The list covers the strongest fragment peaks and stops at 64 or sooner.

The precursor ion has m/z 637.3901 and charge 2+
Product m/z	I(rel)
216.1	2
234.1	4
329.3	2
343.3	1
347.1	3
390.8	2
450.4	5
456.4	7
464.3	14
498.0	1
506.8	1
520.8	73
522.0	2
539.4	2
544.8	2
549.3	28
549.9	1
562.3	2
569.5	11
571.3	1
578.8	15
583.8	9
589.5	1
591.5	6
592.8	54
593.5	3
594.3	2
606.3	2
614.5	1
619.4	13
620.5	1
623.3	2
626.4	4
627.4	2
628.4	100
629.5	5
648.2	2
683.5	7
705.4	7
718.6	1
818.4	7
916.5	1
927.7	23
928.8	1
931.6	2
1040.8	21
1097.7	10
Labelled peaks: 234.1: y3, 347.1: y4, 591.5: y6, 705.4: y8, 818.4: y9, 931.6: y10, 456.4: b2, 569.5: b3, 626.4: b4, 683.5: b5, 927.7: b7, 1040.8: b8, 1097.7: b9, 216.1: y3-H2O, 628.4: precursor-H2O++, 627.4: b4 13C, 928.8: b7 13C
Candidate: (+229.16)-LLLGGPFLGSA
How sure: almost certain, 99%
Modified residues: a TMT 6/10/11-plex tag on the N-terminus | Elemental formula: C58[13C]4H101N12[15N]O15 | Calculated monoisotopic mass: 1272.7645 Da | Explained intensity: 47% | Bonds covered: 8 of 10 | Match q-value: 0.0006 | From protein: Uncharacterized protein (PAPYR_10654, A0ABQ8U5H4) | Measured neutral mass: 1272.766 Da | Order not shown by the fragments: P6-F7, S10-A11

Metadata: organism=Paratrimastix pyriformis. Sample details: material: cells; tmt channels: differential centrifugation subcellular fractions (LOPIT). Proteolysis was carried out with trypsin. Tandem mass spectra were obtained on Orbitrap Fusion by means of CID fragmentation. Expect fragment mass errors of up to 0.5 m/z.